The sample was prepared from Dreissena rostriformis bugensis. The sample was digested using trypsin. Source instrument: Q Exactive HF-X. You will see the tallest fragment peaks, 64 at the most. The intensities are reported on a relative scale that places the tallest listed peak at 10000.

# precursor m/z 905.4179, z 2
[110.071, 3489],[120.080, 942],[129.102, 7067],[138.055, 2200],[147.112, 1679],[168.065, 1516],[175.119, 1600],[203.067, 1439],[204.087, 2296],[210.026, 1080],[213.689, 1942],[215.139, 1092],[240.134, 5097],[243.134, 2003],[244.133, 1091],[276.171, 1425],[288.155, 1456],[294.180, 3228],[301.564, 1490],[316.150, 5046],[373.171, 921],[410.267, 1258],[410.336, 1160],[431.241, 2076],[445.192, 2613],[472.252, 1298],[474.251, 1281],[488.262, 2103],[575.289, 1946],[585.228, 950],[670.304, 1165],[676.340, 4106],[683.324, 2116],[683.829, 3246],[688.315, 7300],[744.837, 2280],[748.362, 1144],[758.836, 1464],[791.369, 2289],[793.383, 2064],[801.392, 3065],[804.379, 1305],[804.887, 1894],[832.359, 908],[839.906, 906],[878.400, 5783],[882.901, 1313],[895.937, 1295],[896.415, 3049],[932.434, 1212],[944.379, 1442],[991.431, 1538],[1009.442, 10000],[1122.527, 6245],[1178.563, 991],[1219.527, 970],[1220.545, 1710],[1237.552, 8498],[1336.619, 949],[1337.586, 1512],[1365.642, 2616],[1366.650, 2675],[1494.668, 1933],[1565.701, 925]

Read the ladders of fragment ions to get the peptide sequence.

The precursor has m/z 905.4179 and charge 2+, which gives a neutral mass of 1808.821 Da.

The y series is read from the C-terminus and starts from water plus a proton (19.018):
y1 147.112: +128.094 = K
y2 294.180: +147.068 = F
y3 431.241: +137.061 = H
y4 488.262: +57.021 = G
y5 575.289: +87.027 = S
y6 676.340: +101.051 = T
y7 791.369: +115.029 = D
y8 878.400: +87.031 = S
y9 1009.442: +131.042 = M
y10 1122.527: +113.085 = L/I
y11 1237.552: +115.025 = D
y12 1365.642: +128.090 = K
y13 1494.668: +129.026 = E
Mass difference, last y ion to MH+: 315.16 = a gap, not read here

Beginning at a proton (1.007), read the b ions from the N-terminus:
b2 203.067: +202.060 = a gap (could be A + M, or D + S, in either order)
b3 316.150: +113.083 = L/I
b4 445.192: +129.042 = E
b6 688.315: +243.123 = a gap (could be D + K, or R + S, in either order)
b7 801.392: +113.077 = L/I
b8 932.434: +131.042 = M

The steps fix {202.060}LEKDLMSDTSGHFK, where a mass stands for residues that they leave open. I and L are not distinguished.

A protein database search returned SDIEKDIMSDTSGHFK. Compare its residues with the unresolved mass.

Gap 202.060 -> SD (202.059)
Its calculated mass is 1808.825 Da, and the precursor gives 1808.821.

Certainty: secure, 99%
Peak labels: 110.071 is immonium H, 120.080 is immonium F, 129.102 is y1-18, 147.112 is y1, 203.067 is b2, 215.139 is internal IE-28, 243.134 is internal IE, 276.171 is y2-18, 288.155 is a3, 294.180 is y2, 316.150 is b3, 373.171 is internal EKD, 431.241 is y3, 445.192 is b4, 488.262 is y4, 575.289 is y5, 670.304 is b6-18, 676.340 is y6, 683.324 is y12(2+), 683.829 is y12(2+) M+1, 688.315 is b6, 758.836 is b14(2+), 791.369 is y7, 801.392 is b7, 804.379 is y14(2+), 804.887 is y14(2+) M+1, 832.359 is b15(2+), 878.400 is y8, 896.415 is parent-18(2+), 932.434 is b8, 991.431 is y9-18, 1009.442 is y9, 1122.527 is y10, 1219.527 is y11-18, 1220.545 is y11-17, 1237.552 is y11, 1365.642 is y12, 1366.650 is y12 M+1, 1494.668 is y13